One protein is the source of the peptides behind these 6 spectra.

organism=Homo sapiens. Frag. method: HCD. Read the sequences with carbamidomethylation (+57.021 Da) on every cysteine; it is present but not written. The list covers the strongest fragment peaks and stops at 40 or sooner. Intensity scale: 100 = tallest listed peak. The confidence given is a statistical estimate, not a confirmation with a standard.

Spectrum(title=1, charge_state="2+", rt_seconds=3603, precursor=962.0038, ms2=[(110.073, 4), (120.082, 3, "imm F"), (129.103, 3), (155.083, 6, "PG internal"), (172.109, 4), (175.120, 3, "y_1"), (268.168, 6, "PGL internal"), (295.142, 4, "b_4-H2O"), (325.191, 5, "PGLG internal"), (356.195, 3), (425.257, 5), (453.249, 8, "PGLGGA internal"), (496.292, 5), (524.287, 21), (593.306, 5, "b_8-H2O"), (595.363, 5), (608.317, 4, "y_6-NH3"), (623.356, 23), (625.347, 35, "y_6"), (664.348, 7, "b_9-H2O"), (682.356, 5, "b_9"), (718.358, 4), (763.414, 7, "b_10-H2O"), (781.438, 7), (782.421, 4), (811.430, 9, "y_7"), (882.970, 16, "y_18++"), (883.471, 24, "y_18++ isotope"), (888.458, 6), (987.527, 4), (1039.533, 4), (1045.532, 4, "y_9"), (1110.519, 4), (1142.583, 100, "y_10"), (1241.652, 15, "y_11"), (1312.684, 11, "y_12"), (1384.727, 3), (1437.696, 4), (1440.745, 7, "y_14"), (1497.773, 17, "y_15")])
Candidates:
  SAPGLGGAAVPSFWPPNAAR [99%]

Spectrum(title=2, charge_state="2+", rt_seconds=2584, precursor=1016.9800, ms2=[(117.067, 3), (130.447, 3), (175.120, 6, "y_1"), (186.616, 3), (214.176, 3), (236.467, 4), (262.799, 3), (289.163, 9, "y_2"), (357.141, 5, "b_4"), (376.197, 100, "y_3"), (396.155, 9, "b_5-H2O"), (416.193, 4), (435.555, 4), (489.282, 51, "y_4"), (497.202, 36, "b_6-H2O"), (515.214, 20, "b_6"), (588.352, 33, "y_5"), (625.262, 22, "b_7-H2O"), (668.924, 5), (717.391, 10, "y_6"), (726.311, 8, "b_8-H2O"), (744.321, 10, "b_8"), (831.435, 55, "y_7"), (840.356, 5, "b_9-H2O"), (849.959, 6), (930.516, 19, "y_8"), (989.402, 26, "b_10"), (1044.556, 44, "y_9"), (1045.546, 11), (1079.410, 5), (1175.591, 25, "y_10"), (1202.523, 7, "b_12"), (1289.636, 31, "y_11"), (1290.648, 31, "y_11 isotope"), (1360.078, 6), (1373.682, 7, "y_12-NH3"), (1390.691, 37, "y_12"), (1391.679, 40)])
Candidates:
  [Gln->pyro-Glu]-QTGSGTQTNMNVNEVISNR [99%]

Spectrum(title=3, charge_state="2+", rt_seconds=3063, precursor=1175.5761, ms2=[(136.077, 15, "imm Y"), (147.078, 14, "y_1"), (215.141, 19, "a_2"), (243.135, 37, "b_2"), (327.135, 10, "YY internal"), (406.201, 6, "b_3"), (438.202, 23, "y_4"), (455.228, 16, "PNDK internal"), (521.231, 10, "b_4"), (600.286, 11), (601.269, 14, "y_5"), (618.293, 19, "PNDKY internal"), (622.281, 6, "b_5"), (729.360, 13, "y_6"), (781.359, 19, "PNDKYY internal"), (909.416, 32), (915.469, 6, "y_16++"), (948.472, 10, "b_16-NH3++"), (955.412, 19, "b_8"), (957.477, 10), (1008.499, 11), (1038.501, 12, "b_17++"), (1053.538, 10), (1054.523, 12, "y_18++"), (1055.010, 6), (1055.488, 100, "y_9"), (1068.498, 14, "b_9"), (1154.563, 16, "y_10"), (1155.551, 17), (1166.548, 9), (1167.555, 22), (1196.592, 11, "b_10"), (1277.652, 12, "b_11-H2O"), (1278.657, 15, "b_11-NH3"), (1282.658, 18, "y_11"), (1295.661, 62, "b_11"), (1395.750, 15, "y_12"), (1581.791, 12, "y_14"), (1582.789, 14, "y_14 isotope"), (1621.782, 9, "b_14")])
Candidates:
  IEYDTFGELKVPNDKYYGAQ [99%]

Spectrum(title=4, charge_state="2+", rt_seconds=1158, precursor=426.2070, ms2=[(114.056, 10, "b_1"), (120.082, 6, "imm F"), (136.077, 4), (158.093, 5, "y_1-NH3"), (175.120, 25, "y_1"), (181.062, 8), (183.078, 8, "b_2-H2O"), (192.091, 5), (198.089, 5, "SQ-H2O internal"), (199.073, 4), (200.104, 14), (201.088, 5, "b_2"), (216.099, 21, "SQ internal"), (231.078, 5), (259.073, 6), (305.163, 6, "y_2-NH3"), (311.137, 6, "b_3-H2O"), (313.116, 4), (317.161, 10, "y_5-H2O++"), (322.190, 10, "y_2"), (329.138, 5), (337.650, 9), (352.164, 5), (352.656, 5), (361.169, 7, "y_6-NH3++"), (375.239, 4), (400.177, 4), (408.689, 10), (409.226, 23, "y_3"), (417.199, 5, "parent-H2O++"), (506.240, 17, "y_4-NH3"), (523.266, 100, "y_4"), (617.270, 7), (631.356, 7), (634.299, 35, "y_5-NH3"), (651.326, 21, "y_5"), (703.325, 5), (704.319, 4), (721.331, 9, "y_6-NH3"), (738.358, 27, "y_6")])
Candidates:
  [Acetyl]-ASQNSFR [99%]

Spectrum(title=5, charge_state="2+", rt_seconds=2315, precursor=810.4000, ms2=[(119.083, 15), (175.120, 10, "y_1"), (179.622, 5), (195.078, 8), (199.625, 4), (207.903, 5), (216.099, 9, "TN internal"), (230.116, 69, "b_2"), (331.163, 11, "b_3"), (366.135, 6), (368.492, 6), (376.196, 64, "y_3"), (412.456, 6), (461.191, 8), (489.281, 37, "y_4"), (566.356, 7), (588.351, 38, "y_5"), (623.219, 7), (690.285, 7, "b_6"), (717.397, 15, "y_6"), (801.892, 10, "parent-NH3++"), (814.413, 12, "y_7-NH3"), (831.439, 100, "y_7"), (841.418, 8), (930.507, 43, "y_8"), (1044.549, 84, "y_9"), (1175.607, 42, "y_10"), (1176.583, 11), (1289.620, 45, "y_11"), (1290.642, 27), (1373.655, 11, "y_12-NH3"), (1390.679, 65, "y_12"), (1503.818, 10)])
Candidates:
  TQTNMNVNEVISNR [99%]

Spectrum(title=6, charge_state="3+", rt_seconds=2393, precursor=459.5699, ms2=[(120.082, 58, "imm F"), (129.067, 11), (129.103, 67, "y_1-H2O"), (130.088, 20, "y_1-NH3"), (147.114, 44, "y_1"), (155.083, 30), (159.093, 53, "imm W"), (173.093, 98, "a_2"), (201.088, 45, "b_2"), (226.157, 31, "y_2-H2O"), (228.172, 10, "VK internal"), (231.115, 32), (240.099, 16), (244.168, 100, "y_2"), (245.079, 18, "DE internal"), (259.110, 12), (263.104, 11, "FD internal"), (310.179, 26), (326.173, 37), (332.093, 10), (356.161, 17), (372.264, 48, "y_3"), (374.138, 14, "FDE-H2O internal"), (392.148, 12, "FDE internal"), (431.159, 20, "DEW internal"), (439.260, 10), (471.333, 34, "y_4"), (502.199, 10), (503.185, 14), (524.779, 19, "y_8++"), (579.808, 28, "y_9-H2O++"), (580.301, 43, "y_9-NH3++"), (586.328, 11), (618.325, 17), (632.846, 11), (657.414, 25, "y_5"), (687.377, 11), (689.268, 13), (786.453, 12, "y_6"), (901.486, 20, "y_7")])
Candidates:
  AEQFDEWVKPK [99%]

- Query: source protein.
  Fumarate hydratase, mitochondrial (FH, P07954).

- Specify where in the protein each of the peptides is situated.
  SAPGLGGAAVPSFWPPNAAR (24-43), ASQNSFR (45-51), IEYDTFGELKVPNDKYYGAQ (52-71), QTGSGTQTNMNVNEVISNR (142-160), TQTNMNVNEVISNR (147-160), AEQFDEWVKPK (494-504).

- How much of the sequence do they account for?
  The covered part amounts to 77 of 510 residues (15%).